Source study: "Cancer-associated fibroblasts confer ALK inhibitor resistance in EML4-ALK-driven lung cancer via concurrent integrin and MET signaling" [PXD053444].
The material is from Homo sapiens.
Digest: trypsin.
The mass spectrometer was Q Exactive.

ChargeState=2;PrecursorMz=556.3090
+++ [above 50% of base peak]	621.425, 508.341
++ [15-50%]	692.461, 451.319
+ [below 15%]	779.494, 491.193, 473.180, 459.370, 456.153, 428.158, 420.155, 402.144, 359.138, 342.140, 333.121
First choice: SMNSALGK[+304.2071]
Est. probability: 0.99
PTMs: a TMTpro tag on K8
Formula: C40[13C]7H83N11[15N]2O15S
Monoisotopic mass: 1110.6028 Da
Precursor error: +0.6 ppm
Share of listed intensity explained: 91%
Source protein: Aminoacyl tRNA synthase complex-interacting multifunctional protein 2 (AIMP2, Q13155)
Precursor neutral mass: 1110.603 Da
Order not fixed by the main ion series: S1-N3
Ion assignments:
b(3)	333.121
b(4)-H2O	402.144
b(4)	420.155
y(1)	451.319
b(5)-H2O	473.180
b(5)	491.193
y(2)	508.341
y(3)	621.425
y(4)	692.461
y(5)	779.494